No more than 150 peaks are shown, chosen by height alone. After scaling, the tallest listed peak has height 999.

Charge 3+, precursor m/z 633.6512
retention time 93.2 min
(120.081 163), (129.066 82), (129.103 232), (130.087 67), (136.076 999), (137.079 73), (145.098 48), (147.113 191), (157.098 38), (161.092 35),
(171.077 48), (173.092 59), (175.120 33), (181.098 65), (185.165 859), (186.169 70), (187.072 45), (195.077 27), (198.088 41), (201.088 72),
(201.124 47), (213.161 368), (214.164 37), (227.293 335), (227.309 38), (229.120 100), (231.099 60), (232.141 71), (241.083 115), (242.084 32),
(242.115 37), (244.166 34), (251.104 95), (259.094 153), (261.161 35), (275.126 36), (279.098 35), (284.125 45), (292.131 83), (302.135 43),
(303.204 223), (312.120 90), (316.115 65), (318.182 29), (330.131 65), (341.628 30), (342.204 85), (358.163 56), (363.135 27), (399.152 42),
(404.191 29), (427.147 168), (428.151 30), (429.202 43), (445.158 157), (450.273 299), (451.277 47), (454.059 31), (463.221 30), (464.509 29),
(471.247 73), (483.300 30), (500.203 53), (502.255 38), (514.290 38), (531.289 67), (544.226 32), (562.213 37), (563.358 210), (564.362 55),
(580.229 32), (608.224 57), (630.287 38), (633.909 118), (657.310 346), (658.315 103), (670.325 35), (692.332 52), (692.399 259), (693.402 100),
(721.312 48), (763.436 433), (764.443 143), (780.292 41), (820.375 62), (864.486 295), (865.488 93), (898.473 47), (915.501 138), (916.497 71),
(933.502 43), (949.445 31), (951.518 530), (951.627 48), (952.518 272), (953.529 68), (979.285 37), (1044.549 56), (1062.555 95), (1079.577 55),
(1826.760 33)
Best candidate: LVEEADYQSTAELFGVK
Confidence in the match: 0.99
Close rivals: none
Modifications: none
Formula: C85H131N19O30
Calculated monoisotopic mass: 1897.9309 Da
Mass error: +0.4 ppm
Explained intensity: 78%
Cleavages seen: 13 of 16
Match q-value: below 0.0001
Neutral mass: 1897.932 Da
Matched peaks: Imm-Y = 136.076, a2 = 185.165, y9 = 951.518, y7 = 763.436, b2 = 213.161, b6 = 657.310, y4 = 450.273, y8 = 864.486, y9 iso1 = 952.518, y6 = 692.399, y1-H2O = 129.103, y3 = 303.204, y5 = 563.358, y1 = 147.113, Imm-F = 120.081, internal EEAD = 445.158, internal EE = 259.094, y7 iso1 = 764.443, internal EE-H2O = 241.083, b6 iso1 = 658.315, internal VE = 229.120, y6 iso1 = 693.402, y10-NH3 = 1062.555, internal DY-CO = 251.104, y8 iso1 = 865.488, internal EEA-H2O = 312.120, b3 = 342.204, internal YQ = 292.131, b4 = 471.247, Imm-Y iso1 = 137.079, internal EA = 201.088, a2 iso1 = 186.169, y9 iso2 = 953.529, y1-NH3 = 130.087, y10-H2O^2+ = 531.289, internal EEA = 330.131, internal EAD = 316.115, b7 = 820.375, internal EE-CO = 231.099, internal TA = 173.092, internal VEE = 358.163, y10 = 1079.577, y5 iso1 = 564.362, internal TA-CO = 145.098, y4 iso1 = 451.277, internal VE-CO = 201.124, internal TAE-H2O = 284.125, internal AD = 187.072, y9-H2O = 933.502, internal VEEA = 429.202, internal TAE = 302.135, internal GV = 157.098, b2 iso1 = 214.164, internal DY = 279.098, internal LF = 261.161, internal EE-H2O iso1 = 242.084, internal LFG = 318.182

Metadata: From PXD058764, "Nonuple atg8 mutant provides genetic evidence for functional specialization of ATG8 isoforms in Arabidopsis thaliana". The origin of the sample is Arabidopsis thaliana. Recorded for this sample: strain: Col-0; material: seedlings, 7-day-old; extract: streptavidin pull-down of biotinylated proteins, on-bead trypsin digest. Proteins were digested with trypsin. Run on Orbitrap Exploris 480, fragmented with HCD.